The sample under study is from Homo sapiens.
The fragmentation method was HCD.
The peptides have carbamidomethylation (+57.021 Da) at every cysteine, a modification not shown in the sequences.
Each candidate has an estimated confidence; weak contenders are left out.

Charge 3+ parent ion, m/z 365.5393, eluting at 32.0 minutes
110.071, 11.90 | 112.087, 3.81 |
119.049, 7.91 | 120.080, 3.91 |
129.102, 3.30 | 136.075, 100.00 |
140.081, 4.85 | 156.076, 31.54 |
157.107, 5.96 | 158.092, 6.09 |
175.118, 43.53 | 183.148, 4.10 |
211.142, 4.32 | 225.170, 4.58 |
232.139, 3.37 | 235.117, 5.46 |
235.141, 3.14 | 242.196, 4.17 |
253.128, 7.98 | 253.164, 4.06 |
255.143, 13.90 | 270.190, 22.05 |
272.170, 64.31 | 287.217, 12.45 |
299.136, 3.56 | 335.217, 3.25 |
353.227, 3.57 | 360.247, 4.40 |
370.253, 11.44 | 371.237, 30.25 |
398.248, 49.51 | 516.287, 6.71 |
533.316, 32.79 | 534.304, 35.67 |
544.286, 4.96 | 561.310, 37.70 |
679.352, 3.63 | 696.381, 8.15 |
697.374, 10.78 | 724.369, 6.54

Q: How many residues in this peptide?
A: The peptide is 8 residues long.

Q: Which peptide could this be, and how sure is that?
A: RLQYYVPR (prob. 99%)

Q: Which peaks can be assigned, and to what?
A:
* 175.118 = y1
* 272.170 = y2
* 371.237 = y3
* 534.304 = y4
* 270.190 = b2
* 398.248 = b3
* 561.310 = b4
* 724.369 = b5
* 157.107 = y1-H2O
* 158.092 = y1-NH3
* 255.143 = y2-NH3
* 353.227 = y3-H2O
* 516.287 = y4-H2O
* 253.164 = b2-NH3
* 544.286 = b4-NH3
* 242.196 = a2
* 370.253 = a3
* 533.316 = a4
* 696.381 = a5
* 112.087 = immonium R-NH3
* 136.075 = immonium Y

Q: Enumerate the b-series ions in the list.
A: b2, b3, b4 and b5.